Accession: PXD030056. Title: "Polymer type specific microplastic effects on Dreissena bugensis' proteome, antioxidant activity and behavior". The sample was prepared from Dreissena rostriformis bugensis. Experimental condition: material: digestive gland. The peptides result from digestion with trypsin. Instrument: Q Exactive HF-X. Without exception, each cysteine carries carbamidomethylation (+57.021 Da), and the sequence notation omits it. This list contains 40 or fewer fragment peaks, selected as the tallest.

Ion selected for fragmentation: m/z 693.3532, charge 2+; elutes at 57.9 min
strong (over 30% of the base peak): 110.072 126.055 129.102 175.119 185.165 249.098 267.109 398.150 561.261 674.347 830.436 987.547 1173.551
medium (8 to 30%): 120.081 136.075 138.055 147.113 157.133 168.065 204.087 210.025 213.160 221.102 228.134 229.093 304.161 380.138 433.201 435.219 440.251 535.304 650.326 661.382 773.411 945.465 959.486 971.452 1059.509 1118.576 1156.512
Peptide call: VLNNDGVIQEER (confident)
Modified residues: none | Calculated mass: 1384.6947 Da | Matched intensity: 38% | Cleavages seen: 10 of 11 | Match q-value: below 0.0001 | Measured neutral mass: 1384.692 Da | Residues the ladder does not order: V1-L2
Peak identities:
175.119 → y1
185.165 → a2
213.160 → b2
304.161 → y2
433.201 → y3
561.261 → y4
674.347 → y5
773.411 → y6
830.436 → y7
945.465 → y8
1059.509 → y9
1156.512 → y10-NH3
1173.551 → y10